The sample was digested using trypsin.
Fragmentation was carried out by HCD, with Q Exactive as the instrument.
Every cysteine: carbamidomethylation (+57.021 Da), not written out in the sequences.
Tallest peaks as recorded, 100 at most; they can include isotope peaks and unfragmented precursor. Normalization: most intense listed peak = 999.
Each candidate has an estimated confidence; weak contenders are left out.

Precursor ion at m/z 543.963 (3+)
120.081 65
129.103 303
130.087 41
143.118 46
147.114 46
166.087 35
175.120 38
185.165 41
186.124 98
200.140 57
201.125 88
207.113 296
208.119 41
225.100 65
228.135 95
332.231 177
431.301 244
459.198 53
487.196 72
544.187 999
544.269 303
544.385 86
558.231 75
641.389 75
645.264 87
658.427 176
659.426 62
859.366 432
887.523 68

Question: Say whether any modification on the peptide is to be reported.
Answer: The answer is no.

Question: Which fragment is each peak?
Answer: 147.114: y1 +K, 332.231: y3 +GK, 431.301: y4 +V, 658.427: y6 +NL, 487.196: b4, 558.231: b5 +A, 645.264: b6 +S, 859.366: b8 +VD, 129.103: y1-H2O, 130.087: y1-NH3, 207.113: a2, 459.198: a4, 186.124: internal-GK, 200.140: internal-IN-CO, 228.135: internal-IN, 120.081: imm F, 208.119: a2 M+1, 659.426: y6 M+1

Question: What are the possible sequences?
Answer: SFDHASVDINLVGKK
Confidence in the match: 99%